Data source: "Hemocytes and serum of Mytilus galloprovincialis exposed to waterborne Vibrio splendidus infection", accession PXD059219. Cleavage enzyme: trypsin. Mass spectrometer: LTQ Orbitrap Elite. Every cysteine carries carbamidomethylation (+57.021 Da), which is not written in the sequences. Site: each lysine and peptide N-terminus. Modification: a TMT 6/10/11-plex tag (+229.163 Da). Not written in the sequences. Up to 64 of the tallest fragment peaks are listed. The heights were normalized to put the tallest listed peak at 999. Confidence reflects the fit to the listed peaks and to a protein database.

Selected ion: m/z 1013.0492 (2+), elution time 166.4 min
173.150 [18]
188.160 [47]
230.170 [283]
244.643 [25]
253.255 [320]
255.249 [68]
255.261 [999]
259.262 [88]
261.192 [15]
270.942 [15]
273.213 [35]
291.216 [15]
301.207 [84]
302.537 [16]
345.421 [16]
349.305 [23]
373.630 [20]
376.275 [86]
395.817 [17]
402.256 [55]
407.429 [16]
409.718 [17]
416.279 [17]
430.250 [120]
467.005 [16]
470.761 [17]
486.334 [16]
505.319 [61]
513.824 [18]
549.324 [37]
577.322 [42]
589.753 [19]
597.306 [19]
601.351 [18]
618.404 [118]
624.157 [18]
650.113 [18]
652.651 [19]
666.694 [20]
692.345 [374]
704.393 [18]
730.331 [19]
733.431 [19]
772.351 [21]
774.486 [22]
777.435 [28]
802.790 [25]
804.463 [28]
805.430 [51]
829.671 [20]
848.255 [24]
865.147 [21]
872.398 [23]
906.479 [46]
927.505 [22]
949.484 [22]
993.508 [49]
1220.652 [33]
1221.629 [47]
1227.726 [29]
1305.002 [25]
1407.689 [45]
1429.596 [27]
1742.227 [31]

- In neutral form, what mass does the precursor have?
  2024.084 Da, found by subtracting 1.00728 from the m/z and multiplying the difference by 2.

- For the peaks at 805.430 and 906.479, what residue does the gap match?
  The distance between the peaks is 101.049, which fits the residue mass of threonine (T), 101.048.

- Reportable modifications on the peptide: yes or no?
  Yep: deamidation on N9.

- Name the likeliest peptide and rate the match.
  AEFDLTSLN(deam)ADLEK, probability 98%

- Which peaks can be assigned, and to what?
  230.170,whole tag
273.213,a1
301.207,b1
376.275,y1
402.256,a2
430.250,b2
505.319,y2
549.324,a3
577.322,b3
618.404,y3
692.345,b4
733.431,y4
777.435,a5
804.463,y5
805.430,b5
906.479,b6
993.508,b7
1220.652,y9
1221.629,b9
1407.689,b11

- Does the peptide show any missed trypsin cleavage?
  None.